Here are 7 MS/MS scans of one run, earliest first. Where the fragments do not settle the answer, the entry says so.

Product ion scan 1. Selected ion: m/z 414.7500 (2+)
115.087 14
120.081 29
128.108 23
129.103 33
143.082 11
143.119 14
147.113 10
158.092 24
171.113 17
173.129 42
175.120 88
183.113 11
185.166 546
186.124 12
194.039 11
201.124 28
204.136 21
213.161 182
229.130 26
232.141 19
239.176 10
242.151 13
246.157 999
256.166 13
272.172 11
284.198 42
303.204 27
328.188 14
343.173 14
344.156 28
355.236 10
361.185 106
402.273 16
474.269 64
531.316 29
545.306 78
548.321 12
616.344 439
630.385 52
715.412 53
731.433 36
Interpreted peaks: 175.120 y1 | 246.157 y2 | 361.185 y3 | 474.269 y4 | 545.306 y5 | 616.344 y6 | 715.412 y7 | 213.161 b2 | 284.198 b3 | 355.236 b4 | 158.092 y1-17 | 229.130 y2-17 | 343.173 y3-18 | 344.156 y3-17 | 185.166 a2 | 115.087 internal-AA-28 | 143.082 internal-AA | 143.119 internal-VA-28 | 171.113 internal-VA | 242.151 internal-VAA | 256.166 internal-AAL
Putative IDs:
1. IVAALN[Deamidated]AR | 0.99
Mods: deamidation on N6 | Taxon: Homo sapiens

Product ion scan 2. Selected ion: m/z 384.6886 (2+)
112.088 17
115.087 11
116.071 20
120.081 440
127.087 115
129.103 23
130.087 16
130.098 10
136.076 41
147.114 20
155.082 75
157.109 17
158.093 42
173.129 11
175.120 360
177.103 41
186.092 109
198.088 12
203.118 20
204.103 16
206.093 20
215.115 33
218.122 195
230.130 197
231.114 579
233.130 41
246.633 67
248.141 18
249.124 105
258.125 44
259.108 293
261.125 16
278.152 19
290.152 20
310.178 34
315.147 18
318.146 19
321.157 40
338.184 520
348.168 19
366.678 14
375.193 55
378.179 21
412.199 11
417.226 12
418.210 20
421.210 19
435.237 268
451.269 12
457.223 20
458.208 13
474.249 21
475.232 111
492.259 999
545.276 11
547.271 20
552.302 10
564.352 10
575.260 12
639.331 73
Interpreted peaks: 175.120 y1 | 338.184 y2 | 435.237 y3 | 492.259 y4 | 246.633 y4^2 | 639.331 y5 | 157.109 y1-18 | 158.093 y1-17 | 321.157 y2-17 | 417.226 y3-18 | 418.210 y3-17 | 474.249 y4-18 | 475.232 y4-17 | 259.108 b2-18 | 249.124 a2 | 127.087 internal-GP-28 | 155.082 internal-GP | 233.130 internal-PY-28 | 261.125 internal-PY | 318.146 internal-GPY | 112.088 imm(R-17) | 120.081 imm(F) | 136.076 imm(Y)
Putative IDs:
1. Q[Deamidated]FGPYR | 0.95
Mods: deamidation on Q1 | Taxon: Homo sapiens

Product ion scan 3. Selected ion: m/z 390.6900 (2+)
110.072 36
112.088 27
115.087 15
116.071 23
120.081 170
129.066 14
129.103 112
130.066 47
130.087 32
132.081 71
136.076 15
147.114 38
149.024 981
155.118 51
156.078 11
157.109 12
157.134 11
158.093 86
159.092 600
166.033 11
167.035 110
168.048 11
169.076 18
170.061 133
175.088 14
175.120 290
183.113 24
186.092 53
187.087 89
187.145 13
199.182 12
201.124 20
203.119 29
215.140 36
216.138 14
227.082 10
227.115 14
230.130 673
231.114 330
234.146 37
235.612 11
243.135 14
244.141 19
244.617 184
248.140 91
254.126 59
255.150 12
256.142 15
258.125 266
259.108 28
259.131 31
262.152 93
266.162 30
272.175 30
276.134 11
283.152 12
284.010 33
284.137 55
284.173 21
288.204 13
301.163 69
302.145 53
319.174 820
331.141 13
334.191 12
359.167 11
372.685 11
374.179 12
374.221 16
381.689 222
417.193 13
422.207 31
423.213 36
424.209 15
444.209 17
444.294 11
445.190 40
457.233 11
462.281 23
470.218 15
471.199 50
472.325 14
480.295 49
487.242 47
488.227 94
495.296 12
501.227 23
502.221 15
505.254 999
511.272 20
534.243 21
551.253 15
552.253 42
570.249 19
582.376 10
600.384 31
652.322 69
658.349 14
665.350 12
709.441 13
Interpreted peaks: 175.120 y1 | 262.152 y2 | 319.174 y3 | 505.254 y4 | 652.322 y5 | 276.134 b2 | 157.109 y1-18 | 158.093 y1-17 | 244.141 y2-18 | 301.163 y3-18 | 302.145 y3-17 | 487.242 y4-18 | 488.227 y4-17 | 244.617 y4-17^2 | 258.125 b2-18 | 259.108 b2-17 | 444.209 b3-18 | 445.190 b3-17 | 501.227 b4-18 | 248.140 a2 | 381.689 precursor-18^2 | 331.141 internal-WGS | 112.088 imm(R-17) | 120.081 imm(F) | 159.092 imm(W)
Putative IDs:
1. QFWGSR | 0.90
Mods: none | Taxon: Homo sapiens

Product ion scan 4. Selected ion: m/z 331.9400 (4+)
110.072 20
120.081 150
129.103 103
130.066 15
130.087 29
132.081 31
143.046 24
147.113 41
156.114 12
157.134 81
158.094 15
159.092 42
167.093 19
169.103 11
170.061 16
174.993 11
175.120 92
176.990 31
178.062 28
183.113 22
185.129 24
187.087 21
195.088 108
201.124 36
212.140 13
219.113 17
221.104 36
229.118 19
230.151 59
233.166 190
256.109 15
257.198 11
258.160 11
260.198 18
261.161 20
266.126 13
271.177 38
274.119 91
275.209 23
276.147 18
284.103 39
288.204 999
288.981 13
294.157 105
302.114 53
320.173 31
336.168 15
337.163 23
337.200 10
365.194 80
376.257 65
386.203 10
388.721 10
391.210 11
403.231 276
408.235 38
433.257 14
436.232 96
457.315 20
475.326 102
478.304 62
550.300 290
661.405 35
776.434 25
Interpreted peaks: 147.113 y1 | 275.209 y2 | 376.257 y3 | 475.326 y4 | 661.405 y5 | 776.434 y6 | 388.721 y6^2 | 195.088 b2 | 294.157 b3 | 365.194 b4 | 436.232 b5 | 129.103 y1-18 | 130.087 y1-17 | 257.198 y2-18 | 457.315 y4-18 | 276.147 b3-18 | 167.093 a2 | 337.200 a4 | 408.235 a5 | 110.072 imm(H) | 159.092 imm(W)
Putative IDs:
1. GHVAALDWVTKK | 0.99
Mods: none | Taxon: Homo sapiens

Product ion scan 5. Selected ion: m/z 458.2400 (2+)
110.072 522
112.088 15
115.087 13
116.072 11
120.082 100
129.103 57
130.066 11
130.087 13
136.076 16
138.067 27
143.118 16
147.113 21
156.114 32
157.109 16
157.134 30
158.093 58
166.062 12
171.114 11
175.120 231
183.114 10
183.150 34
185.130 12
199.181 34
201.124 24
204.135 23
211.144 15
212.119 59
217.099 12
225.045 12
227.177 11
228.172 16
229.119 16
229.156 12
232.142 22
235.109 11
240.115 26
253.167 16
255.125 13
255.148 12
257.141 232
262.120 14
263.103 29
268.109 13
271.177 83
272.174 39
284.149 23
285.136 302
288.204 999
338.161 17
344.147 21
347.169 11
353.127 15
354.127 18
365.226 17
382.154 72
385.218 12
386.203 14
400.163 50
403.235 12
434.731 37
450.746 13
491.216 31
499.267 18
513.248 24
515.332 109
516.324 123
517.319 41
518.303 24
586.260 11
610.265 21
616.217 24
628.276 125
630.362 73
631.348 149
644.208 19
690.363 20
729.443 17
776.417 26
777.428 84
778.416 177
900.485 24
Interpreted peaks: 175.120 y1 | 288.204 y2 | 403.235 y3 | 631.348 y5 | 778.416 y6 | 285.136 b2 | 400.163 b3 | 513.248 b4 | 628.276 b5 | 157.109 y1-18 | 158.093 y1-17 | 271.177 y2-17 | 385.218 y3-18 | 386.203 y3-17 | 382.154 b3-18 | 610.265 b5-18 | 257.141 a2 | 201.124 internal-DL-28 | 229.119 internal-DL | 235.109 internal-FD-28 | 263.103 internal-FD | 344.147 internal-DLN[Deamidated] | 491.216 internal-FDLN[Deamidated] | 110.072 imm(H) | 112.088 imm(R-17) | 120.082 imm(F)
Putative IDs:
1. HFDLN[Deamidated]LR | 0.99
Mods: deamidation on N5 | Taxon: Homo sapiens

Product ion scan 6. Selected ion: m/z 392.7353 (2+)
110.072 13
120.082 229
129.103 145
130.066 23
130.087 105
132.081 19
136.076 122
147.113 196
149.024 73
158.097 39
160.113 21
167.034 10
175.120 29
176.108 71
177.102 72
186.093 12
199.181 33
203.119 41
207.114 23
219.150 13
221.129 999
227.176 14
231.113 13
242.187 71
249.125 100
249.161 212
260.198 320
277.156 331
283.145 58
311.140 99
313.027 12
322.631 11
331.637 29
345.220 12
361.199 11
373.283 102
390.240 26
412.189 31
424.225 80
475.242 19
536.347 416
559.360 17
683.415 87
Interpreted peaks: 147.113 y1 | 260.198 y2 | 373.283 y3 | 536.347 y4 | 683.415 y5 | 249.125 b2 | 412.189 b3 | 129.103 y1-18 | 130.087 y1-17 | 242.187 y2-18 | 231.113 b2-18 | 221.129 a2 | 199.181 internal-LI-28 | 227.176 internal-LI | 249.161 internal-YL-28 | 277.156 internal-YL | 283.145 internal-FY-28 | 311.140 internal-FY | 390.240 internal-YLI | 424.225 internal-FYL | 120.082 imm(F) | 136.076 imm(Y)
Putative IDs:
1. TFYLIK | 0.99
Mods: none | Taxon: Homo sapiens

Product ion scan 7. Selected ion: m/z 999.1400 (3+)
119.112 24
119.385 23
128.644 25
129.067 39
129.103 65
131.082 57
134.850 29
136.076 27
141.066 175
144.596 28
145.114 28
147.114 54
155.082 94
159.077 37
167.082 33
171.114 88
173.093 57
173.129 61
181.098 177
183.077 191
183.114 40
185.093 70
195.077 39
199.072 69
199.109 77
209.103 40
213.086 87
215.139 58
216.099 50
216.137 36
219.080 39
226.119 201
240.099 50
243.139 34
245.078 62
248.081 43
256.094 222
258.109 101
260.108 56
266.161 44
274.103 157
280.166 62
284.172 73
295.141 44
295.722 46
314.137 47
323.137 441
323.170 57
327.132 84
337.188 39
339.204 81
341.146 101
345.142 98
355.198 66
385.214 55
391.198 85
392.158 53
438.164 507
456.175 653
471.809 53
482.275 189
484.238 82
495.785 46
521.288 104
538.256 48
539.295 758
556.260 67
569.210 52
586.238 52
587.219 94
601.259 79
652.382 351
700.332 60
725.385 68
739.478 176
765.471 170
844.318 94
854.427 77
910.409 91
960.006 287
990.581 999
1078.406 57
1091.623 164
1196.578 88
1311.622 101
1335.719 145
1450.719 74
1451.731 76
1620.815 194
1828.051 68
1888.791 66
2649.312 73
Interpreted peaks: 147.114 y1 | 284.172 y2 | 385.214 y3 | 482.275 y4 | 539.295 y5 | 652.382 y6 | 765.471 y7 | 990.581 y9 | 495.785 y9^2 | 1091.623 y10 | 1450.719 y13 | 1620.815 y15 | 258.109 b3 | 129.103 y1-18 | 266.161 y2-18 | 521.288 y5-18 | 183.077 b2-18 | 240.099 b3-18 | 341.146 b4-18 | 456.175 b5-18 | 587.219 b6-18 | 844.318 b8-18 | 173.093 a2 | 129.067 internal-AG | 131.082 internal-GT-28 | 141.066 internal-GT-18 | 155.082 internal-GP | 159.077 internal-GT | 171.114 internal-GL | 181.098 internal-PT-18 | 199.109 internal-PT | 216.099 internal-SQ | 226.119 internal-QP | 245.078 internal-DE | 256.094 internal-GTD-18 | 260.108 internal-MQ | 274.103 internal-GTD | 327.132 internal-QES-18 | 339.204 internal-PQL | 345.142 internal-QES | 355.198 internal-PTVG | 1451.731 y13 isotope
Putative IDs:
1. EAGTDMQESQPTVGLDDETPQLLGPTHK at M+1 | 0.65
2. EAGTDMQESQ[Deamidated]PTVGLDDETPQLLGPTHK | 0.20
Taxon: Homo sapiens

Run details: Sample: Homo sapiens. The protein sample was treated with trypsin for digestion. Ion dissociation was performed by HCD.